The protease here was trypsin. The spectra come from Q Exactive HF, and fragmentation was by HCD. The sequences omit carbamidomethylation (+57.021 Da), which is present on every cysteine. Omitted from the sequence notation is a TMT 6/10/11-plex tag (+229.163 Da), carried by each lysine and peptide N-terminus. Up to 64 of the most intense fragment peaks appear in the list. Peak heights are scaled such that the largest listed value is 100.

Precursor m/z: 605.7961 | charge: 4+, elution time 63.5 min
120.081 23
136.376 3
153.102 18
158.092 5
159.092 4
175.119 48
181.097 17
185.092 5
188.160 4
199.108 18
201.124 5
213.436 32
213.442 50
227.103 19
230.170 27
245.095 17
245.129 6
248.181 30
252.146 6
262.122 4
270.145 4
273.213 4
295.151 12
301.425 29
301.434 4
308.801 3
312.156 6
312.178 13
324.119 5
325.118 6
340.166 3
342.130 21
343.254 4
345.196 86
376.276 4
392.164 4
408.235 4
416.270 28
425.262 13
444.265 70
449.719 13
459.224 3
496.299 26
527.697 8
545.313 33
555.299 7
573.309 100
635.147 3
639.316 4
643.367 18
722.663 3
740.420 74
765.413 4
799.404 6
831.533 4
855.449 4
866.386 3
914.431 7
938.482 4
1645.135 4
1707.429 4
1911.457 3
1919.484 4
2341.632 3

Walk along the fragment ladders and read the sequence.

The precursor is at m/z 605.7961, its charge is 4+, and its neutral mass is 2419.155 Da.

y ladder (C-terminus first), start = water + proton (19.018):
y1 175.119: +156.101 = R
y2 312.178: +137.059 = H
y3 425.262: +113.084 = L/I
y4 496.299: +71.037 = A
y5 643.367: +147.068 = F
y6 740.420: +97.053 = P
y7 855.449: +115.029 = D
Step from the last y ion to MH+: 1564.71 = an unread stretch

b ladder from the N-terminus, baseline proton = 1.007:
b1 345.196: +344.189 = D with the terminal +229.16
b2 444.265: +99.069 = V
b3 573.309: +129.044 = E
b5 799.404: +226.095 = maybe E + P; order not shown
b6 914.431: +115.027 = D

b 914.431 plus y 855.449 differs from the neutral mass plus two protons by 651.29 = an unread stretch

Combined: DVE(226.095 Da)D(651.29 Da)DPFALHR. These steps give only the mass of each gap. Each L may be isoleucine.

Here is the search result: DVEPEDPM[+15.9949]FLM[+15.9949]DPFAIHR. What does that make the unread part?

PE weighs 226.095, for the gap of 226.095.
PM[+15.9949]FLM[+15.9949] weighs 651.276, for the gap of 651.29.
The whole peptide comes to 2419.139 Da, against 2419.155 measured.

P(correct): 0.99
Annotated peaks:
| m/z | ion |
|---|---|
| 120.08 | Imm-F |
| 158.09 | y1-NH3 |
| 175.12 | y1 |
| 199.11 | internal-EP-CO |
| 227.10 | internal-EP |
| 230.17 | tag ion |
| 245.10 | internal-PM[+15.9949] |
| 245.13 | internal-PF |
| 295.15 | y2-NH3 |
| 312.18 | y2 |
| 324.12 | internal-PED-H2O |
| 342.13 | internal-PED |
| 345.20 | b1 |
| 392.16 | internal-PM[+15.9949]F |
| 408.24 | y3-NH3 |
| 416.27 | a2 |
| 425.26 | y3 |
| 444.27 | b2 |
| 496.30 | y4 |
| 545.31 | a3 |
| 555.30 | b3-H2O |
| 573.31 | b3 |
| 643.37 | y5 |
| 740.42 | y6 |
| 799.40 | b5 |
| 855.45 | y7 |
| 914.43 | b6 |
| 938.48 | y8-CH4SO |